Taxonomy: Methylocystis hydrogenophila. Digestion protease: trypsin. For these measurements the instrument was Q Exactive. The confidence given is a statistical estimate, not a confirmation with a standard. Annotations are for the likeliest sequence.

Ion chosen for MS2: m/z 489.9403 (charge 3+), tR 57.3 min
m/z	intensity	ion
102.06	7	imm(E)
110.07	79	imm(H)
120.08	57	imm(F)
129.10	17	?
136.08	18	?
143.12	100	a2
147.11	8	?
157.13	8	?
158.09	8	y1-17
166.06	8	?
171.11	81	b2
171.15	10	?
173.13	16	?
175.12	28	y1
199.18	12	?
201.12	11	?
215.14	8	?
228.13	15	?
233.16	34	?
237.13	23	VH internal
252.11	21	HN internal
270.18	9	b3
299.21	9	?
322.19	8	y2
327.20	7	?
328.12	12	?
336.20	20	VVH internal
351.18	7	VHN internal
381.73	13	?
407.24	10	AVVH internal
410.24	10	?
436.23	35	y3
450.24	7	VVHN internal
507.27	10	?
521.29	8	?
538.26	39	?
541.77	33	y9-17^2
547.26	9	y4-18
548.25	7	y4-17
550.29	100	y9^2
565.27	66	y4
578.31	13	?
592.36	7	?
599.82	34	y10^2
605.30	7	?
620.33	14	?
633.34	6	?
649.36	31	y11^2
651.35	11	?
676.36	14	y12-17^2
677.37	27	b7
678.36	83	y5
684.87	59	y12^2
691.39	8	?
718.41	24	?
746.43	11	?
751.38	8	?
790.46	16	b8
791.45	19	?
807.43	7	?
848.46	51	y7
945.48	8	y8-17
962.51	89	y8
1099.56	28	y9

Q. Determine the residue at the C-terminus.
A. That is arginine (R).

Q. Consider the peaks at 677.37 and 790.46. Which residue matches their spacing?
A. The observed gap, 113.09, agrees with the residue mass of leucine or isoleucine (L/I), 113.08.

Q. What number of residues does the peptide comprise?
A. Residue count: 13.

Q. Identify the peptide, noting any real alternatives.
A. VAVVHNGIIENFR
P(correct): 0.99